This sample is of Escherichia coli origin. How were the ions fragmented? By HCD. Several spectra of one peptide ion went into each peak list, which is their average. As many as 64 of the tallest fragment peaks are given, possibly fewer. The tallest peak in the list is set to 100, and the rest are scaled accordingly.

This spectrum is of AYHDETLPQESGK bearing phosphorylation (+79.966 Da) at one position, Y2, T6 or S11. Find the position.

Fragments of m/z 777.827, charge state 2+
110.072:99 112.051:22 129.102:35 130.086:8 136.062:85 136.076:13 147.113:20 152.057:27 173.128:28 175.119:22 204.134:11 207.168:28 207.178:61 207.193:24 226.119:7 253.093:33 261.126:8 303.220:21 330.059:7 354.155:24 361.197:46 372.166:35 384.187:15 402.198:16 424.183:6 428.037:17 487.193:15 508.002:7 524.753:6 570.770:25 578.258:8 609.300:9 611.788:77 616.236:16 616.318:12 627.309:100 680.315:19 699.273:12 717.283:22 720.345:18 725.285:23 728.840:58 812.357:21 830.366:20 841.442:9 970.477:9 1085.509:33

Modification site S11, peptide AYHDETLPQES[+79.9663]GK. Ion(s) b6 at 717.283, y6 at 725.285 and b7 at 830.366: match for S11, no match for T6. S11 fits b3 at 372.166, b6 at 717.283 and y6 at 725.285; the alternative, Y2, fails to.

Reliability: 99%
Interpreted peaks: immonium H at 110.072 | y1-H2O at 129.102 | y1-NH3 at 130.086 | immonium Y at 136.076 | y1 at 147.113 | y2 at 204.134 | PQ internal at 226.119 | HD internal at 253.093 | b3-H2O at 354.155 | b3 at 372.166 | y4-H3PO4 at 402.198 | b4 at 487.193 | y11-H3PO4^2+ at 611.788 | b5 at 616.236 | y6-H3PO4 at 627.309 | b6-H2O at 699.273 | b6 at 717.283 | y6 at 725.285 | parent-H3PO4^2+ at 728.840 | b7-H2O at 812.357 | b7 at 830.366 | y8-H3PO4 at 841.442 | y9-H3PO4 at 970.477 | y10-H3PO4 at 1085.509